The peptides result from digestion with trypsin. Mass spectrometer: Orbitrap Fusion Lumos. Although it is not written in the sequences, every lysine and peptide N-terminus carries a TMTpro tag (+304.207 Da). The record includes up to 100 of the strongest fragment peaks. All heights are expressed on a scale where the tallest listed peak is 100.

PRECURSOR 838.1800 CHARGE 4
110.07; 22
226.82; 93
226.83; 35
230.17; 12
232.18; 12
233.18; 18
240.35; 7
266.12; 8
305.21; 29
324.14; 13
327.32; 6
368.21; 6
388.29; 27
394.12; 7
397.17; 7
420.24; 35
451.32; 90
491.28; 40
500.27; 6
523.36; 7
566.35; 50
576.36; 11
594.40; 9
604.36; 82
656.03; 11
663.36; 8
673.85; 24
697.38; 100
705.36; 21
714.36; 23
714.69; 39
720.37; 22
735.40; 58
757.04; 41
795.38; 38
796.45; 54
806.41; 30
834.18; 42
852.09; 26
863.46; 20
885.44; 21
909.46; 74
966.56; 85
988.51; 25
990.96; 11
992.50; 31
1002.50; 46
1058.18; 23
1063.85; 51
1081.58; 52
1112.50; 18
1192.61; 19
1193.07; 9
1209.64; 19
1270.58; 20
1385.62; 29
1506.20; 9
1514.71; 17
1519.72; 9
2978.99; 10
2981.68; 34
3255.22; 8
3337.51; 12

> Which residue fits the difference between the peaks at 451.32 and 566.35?
The interval measures 115.03 and matches aspartate (D), residue mass 115.03.

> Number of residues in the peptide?
The peptide has 20 residues.

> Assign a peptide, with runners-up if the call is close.
DALMQEYDDKWHQDGLVMDK
Confidence: very high, 99%

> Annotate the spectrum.
451.32 -> y1 | 566.35 -> y2 | 697.38 -> y3 | 796.45 -> y4 | 966.56 -> y6 | 1081.58 -> y7 | 1209.64 -> y8 | 673.85 -> y9++ | 420.24 -> b1 | 491.28 -> b2 | 604.36 -> b3 | 735.40 -> b4 | 863.46 -> b5 | 992.50 -> b6 | 1270.58 -> b8 | 1385.62 -> b9 | 909.46 -> b10++ | 1002.50 -> b11++ | 714.36 -> b12+++ | 757.04 -> b13+++ | 795.38 -> b14+++ | 852.09 -> b16+++ | 1192.61 -> y8-NH3 | 576.36 -> a3 | 266.12 -> int(HQ) | 324.14 -> int(WH) | 394.12 -> int(YDD) | 663.36 -> int(DDK) | 110.07 -> immonium H | 305.21 -> tag ion | 714.69 -> b12+++ M+1

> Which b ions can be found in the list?
b1, b2, b3, b4, b5, b6, b8, b9, b10, b11, b12, b13, b14 and b16.

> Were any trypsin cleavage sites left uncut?
1 in total, after K10.